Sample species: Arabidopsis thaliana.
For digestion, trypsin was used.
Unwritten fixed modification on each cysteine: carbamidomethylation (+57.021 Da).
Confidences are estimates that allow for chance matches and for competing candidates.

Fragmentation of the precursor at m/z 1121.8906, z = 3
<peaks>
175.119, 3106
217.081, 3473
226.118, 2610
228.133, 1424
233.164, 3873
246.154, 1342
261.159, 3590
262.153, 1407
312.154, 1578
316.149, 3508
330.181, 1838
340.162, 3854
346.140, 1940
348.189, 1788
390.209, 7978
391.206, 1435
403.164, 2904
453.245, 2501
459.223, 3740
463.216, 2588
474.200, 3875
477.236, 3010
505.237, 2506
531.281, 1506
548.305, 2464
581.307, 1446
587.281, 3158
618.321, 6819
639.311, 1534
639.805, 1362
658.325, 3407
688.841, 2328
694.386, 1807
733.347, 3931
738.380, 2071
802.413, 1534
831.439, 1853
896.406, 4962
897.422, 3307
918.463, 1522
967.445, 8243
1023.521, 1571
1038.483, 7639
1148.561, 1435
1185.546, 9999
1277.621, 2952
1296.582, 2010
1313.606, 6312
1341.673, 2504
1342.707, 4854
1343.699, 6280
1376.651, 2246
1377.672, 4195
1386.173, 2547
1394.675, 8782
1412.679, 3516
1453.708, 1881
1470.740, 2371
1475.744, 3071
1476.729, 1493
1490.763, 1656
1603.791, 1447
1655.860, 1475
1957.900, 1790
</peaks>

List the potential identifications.
LFSEVPQNIQLHSTEEVVQFAAYDIDQSR (high)

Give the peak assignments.
175.12 = y1, 217.08 = int. SE, 226.12 = int. PQ, 228.13 = int. NI, 233.16 = a2, 261.16 = b2, 262.15 = y2, 316.15 = int. SEV, 330.18 = b3-H2O, 340.16 = int. PQN, 348.19 = b3, 390.21 = y3, 453.25 = int. PQNI, 459.22 = b4-H2O, 463.22 = int. FSEV, 477.24 = b4, 505.24 = y4, 581.31 = int. PQNIQ, 618.32 = y5, 694.39 = int. PQNIQL, 733.35 = y6, 738.38 = b13-H2O^2, 896.41 = y7, 967.45 = y8, 1038.48 = y9, 1185.55 = y10, 1296.58 = y11-NH3, 1313.61 = y11, 1386.17 = y24-NH3^2, 1394.68 = y24^2, 1412.68 = y12, 1475.74 = b13-H2O, 1476.73 = b13-NH3, 1957.90 = y17

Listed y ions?
y1, y2, y3, y4, y5, y6, y7, y8, y9, y10, y11, y12, y17 and y24.

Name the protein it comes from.
Elongator complex protein 1 (ELP1, Q9FNA4), residues 6 to 34; it is shared, with other genes numbering 4.

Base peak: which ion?
Peak m/z 1185.546 -> y10: the last 10 residues (FAAYDIDQSR), charge 1+.

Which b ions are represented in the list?
b2, b3 and b4.